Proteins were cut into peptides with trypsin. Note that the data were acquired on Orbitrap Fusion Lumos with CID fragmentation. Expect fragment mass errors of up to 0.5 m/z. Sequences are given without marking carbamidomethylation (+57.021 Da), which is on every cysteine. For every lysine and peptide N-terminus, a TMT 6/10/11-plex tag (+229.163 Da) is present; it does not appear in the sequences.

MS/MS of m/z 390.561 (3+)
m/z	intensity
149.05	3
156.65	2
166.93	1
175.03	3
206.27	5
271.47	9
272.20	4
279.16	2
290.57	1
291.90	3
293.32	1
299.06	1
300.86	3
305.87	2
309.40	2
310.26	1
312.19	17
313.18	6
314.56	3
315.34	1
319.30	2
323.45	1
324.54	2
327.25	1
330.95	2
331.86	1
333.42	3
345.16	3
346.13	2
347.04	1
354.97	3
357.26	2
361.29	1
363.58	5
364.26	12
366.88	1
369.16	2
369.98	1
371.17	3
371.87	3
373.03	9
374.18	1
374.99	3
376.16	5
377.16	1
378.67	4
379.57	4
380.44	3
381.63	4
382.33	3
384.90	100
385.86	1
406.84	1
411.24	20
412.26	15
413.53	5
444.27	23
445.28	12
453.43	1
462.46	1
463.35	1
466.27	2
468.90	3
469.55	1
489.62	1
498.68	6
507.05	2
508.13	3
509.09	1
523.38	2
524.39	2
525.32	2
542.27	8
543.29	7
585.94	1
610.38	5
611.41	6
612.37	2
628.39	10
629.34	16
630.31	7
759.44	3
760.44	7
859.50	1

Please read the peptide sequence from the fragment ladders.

The neutral mass of the precursor (m/z 390.561, 3+) is 1168.661 Da.

y series from the C-terminal end, starting value H2O + H+ (19.018):
y1 175.03: +156.01 = R
y2 312.19: +137.16 = H
y3 411.24: +99.05 = V
y4 542.27: +131.03 = M
y5 629.34: +87.07 = S
From the last y ion up to MH+: 540.33 = a gap of unknown composition

b series | from N-terminus | start H+ (1.007):
b2 444.27: +443.26 = tentatively D + V, or L/I + T, after taking off the terminal +229.16, order unknown
b4 628.39: +184.12 = tentatively A + L/I, or P + S, order unknown
b5 759.44: +131.05 = M
Remainder from the last b ion to MH+ minus water: 392.22 = a gap of unknown composition

Joining the ladders at b 444.27 and y 629.34: 97.07 = P

The steps fix [443.26]PSMVHR, where a mass stands for residues that they leave open.

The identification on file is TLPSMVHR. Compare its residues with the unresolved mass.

443.26: (+229.16)-TL, 443.295 by calculation
The peptide's calculated mass is 1168.659 Da.

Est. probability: 0.99
Assignments: 175.03 y1, 271.47 y4^2+ or b3^2+, 312.19 y2, 384.90 precursor-H2O^3+, 411.24 y3, 444.27 b2, 542.27 y4, 610.38 b4-H2O, 628.39 b4, 629.34 y5, 630.31 y5 isotope, 759.44 b5